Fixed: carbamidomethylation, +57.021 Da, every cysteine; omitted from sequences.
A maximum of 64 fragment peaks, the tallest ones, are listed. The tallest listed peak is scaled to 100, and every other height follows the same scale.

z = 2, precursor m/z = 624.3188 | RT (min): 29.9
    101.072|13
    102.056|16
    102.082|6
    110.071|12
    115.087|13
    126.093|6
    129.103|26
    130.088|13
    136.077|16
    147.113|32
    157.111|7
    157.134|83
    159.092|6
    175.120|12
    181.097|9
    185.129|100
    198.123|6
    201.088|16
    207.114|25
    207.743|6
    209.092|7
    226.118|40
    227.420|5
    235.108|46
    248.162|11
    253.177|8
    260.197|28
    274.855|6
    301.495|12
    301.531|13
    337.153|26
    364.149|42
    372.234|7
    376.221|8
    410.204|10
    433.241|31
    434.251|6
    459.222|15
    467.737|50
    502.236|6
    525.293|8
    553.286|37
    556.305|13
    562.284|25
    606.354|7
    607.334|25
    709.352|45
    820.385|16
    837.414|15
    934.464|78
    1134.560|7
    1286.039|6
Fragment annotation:
ion	m/z
y1 +K	147.113
y2 +T	248.162
y3 +Q	376.221
y4 +G	433.241
y5 +E	562.284
y6 +F	709.352
y7 +Q	837.414
y8 +P	934.464
y8(2+)	467.737
b2 +LA	185.129
y1-H2O	129.103
y1-NH3	130.088
y7-NH3	820.385
y7-H2O(2+)	410.204
y8-NH3(2+)	459.222
a2	157.134
int. PQ-CO	198.123
int. AE	201.088
int. PQ	226.118
Q immonium	101.072
E immonium	102.056
Proposed peptides: {"LAEPQFEGQTK": "confident"}
Mods: none
Formula: C55H86N14O19
Calculated mass: 1246.6194 Da
Explained intensity: 60%
Bond coverage: 9 of 10
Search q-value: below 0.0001
Observed mass: 1246.623 Da
Stretches of unproven order: L1-A2

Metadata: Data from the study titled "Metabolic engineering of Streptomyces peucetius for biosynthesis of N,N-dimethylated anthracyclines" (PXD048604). The biological source of the sample is Streptomyces peucetius subsp. caesius. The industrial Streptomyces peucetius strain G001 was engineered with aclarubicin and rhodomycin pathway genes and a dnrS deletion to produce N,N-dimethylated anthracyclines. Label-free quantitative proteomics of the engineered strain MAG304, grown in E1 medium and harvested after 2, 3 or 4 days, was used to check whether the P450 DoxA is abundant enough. Protein digestion was performed with trypsin. For these measurements the instrument was Q Exactive HF and fragmentation was done by HCD.